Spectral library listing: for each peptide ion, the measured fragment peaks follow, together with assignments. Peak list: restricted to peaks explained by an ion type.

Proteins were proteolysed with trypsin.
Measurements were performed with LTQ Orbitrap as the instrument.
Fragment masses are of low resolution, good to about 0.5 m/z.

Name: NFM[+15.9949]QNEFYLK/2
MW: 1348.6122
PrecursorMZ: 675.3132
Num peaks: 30
234.26 7 a2
260.43 10 y2
262.24 6 b2
392.25 4 b3-NH3
409.33 8 b3
423.38 15 y3
537.22 9 b4
544.78 31 y8(2+)
570.46 17 y4
618.46 30 y9(2+)
623.31 20 a5
651.45 4 b5
666.49 100 p-H2O(2+)
699.55 7 y5
763.37 4 b6-NH3
764.37 3 b6-NH3+i
780.39 9 b6
813.41 19 y6
814.43 4 y6+i
910.42 9 b7-NH3
927.37 7 b7
941.48 29 y7
942.53 7 y7+i
1088.53 51 y8
1089.56 9 y8+i
1090.34 10 b8
1186.43 15 b9-NH3
1187.51 5 b9-NH3+i
1203.53 20 b9
1204.61 4 b9+i
Chance of being right: 99%